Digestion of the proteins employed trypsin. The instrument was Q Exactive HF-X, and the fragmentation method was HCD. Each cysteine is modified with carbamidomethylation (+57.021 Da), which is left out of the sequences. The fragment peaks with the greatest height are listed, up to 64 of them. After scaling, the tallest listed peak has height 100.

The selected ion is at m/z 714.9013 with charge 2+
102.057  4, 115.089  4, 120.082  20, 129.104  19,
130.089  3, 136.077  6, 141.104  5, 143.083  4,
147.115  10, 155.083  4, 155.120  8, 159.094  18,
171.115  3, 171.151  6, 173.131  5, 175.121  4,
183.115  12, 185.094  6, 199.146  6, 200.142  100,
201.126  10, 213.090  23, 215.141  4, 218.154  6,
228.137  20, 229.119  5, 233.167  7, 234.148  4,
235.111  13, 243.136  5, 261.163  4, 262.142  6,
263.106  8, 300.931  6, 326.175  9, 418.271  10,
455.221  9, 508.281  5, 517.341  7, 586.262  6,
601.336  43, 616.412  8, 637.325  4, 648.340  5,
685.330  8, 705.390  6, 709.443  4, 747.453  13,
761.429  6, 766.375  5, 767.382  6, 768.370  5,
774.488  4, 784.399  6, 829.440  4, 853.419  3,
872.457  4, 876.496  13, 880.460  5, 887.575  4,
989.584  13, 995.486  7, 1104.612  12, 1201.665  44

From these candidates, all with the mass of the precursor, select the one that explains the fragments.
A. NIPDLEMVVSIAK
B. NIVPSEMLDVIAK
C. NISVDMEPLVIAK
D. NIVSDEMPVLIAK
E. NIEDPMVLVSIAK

A fits best. Matched b and y fragment ions: 12 for A, 5 for B, 6 for C, 6 for D and 7 for E.

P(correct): 0.99
Ions assigned: {"immonium E": 102.057, "y1-H2O": 129.104, "y1-NH3": 130.089, "y1": 147.115, "int(VV-CO)": 171.151, "int(PD-CO)": 185.094, "int(VV)": 199.146, "a2": 200.142, "y2-NH3": 201.126, "int(PD)": 213.090, "int(LE-CO)": 215.141, "y2": 218.154, "b2": 228.137, "int(DL)": 229.119, "int(LE)": 243.136, "int(IPD)": 326.175, "y4": 418.271, "int(PDLE)": 455.221, "y5": 517.341, "int(PDLEM)": 586.262, "y11 2+": 601.336, "y6": 616.412, "int(PDLEMV)": 685.330, "y7": 747.453, "y8": 876.496, "y9": 989.584, "y10": 1104.612, "y11": 1201.665}